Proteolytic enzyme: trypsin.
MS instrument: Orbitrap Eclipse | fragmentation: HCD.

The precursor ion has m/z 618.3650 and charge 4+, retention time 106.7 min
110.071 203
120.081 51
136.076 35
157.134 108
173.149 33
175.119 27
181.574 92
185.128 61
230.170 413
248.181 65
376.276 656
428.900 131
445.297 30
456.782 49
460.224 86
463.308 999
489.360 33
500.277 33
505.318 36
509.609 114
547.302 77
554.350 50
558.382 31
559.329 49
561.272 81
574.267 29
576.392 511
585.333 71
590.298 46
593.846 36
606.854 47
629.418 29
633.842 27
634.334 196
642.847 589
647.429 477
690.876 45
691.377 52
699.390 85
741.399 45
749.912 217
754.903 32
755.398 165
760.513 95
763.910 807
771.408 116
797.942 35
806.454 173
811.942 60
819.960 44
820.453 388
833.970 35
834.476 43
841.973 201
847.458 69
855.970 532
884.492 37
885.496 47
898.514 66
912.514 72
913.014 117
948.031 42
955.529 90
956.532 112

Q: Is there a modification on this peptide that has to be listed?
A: Yes, this peptide carries a TMT 6/10/11-plex tag on the N-terminus and a TMT 6/10/11-plex tag on K17.

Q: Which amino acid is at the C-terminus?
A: K, that is, lysine.

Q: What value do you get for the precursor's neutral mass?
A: Multiplying (m/z − 1.00728) by 4 gives a neutral mass of 2469.431 Da.

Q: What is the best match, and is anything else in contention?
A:
* [TMT6plex]-LRRQEQEDLELAIALSK[TMT6plex] 0.99

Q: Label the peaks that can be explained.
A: y2 463.308, b10^2+ 763.910, y1 376.276, b8^2+ 642.847, b12^2+ 855.970, y3 576.392, y4 647.429, whole tag 230.170, b11^2+ 820.453, b8-NH3^2+ 634.334, b10-NH3^2+ 755.398, b8^3+ 428.900, b13^2+ iso1 913.014, b10^3+ 509.609, internal LA-CO 157.134, y5 760.513, b9^2+ 699.390, b11^3+ 547.302, b13^2+ 912.514, b7^2+ 585.333, b12-NH3^2+ 847.458, internal LA 185.128, b11-NH3^2+ 811.942, b9-NH3^2+ iso1 691.377, b5^2+ 456.782, b9-NH3^2+ 690.876, b14^2+ 948.031, b10-H2O^2+ 754.903, y3-H2O 558.382, y2-H2O 445.297, y4-H2O 629.418, b8-H2O^2+ 633.842